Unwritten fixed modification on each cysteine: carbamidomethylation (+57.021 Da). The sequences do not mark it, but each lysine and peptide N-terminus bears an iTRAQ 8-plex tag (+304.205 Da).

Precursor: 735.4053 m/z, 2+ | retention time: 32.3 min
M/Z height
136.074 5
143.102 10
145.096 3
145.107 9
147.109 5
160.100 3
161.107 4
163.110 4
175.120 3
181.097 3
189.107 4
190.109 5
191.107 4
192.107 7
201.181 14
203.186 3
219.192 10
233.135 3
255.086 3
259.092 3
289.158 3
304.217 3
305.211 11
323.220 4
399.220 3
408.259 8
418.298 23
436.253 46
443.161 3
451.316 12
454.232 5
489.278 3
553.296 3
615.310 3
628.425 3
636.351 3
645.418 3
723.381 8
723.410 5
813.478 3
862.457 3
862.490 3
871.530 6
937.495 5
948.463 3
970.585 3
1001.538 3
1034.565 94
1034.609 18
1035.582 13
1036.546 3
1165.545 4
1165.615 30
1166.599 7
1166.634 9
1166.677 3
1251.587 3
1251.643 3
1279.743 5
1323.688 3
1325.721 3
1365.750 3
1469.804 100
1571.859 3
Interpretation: MPTISFSIGGR
Assignment confidence: near certain, 99%
Close rivals: nothing close
Mods: only the fixed ones
Molecular formula: C58[13C]7H108N17[15N]O18S
Explained intensity: 48%
Bond coverage: 7 of 10
Protein's organism: Arachis hypogaea
Observed mass: 1468.796 Da
Residues whose order the peaks leave open: T3-I4, S7-I8
Peak annotations: 175.120 -> y1; 289.158 -> y3; 305.211 -> whole tag; 408.259 -> a1; 436.253 -> b1; 489.278 -> y5; 636.351 -> y6; 723.381 -> y7; 937.495 -> y9; 1034.565 -> y10; 1469.804 -> prec

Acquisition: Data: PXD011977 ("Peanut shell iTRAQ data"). The sample was taken from Arachis hypogaea. Recorded for this sample: run type: fraction series; material: shell; extract: high-pH reversed-phase peptide fraction; itraq channels: mixed treatment conditions. Protein cleavage by trypsin. Instrument of acquisition: TripleTOF 5600.